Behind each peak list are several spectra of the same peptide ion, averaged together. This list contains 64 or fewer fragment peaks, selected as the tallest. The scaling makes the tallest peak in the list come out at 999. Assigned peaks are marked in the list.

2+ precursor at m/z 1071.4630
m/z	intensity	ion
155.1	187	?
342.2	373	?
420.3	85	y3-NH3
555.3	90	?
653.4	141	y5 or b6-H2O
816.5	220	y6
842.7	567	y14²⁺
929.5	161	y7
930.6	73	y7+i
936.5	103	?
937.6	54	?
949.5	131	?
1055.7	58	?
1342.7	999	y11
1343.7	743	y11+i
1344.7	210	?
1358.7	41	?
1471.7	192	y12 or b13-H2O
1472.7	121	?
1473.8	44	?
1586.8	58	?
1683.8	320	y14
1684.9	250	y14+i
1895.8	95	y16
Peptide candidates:
#1 M(ox)VPDPDEPSQTLYDTMMR	very likely, 90%
Chemical formula: C89H140N22O33S3 | Intensity explained: 72% | Bonds covered: 5 of 17 | Order not fixed by the main ion series: M1-V2, P3-D4, P5-E7, P8-T11, Y13-R18

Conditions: Organism(s): Zea mays. The peptide ions were fragmented by HCD. Fragment tolerance: 0.5 m/z.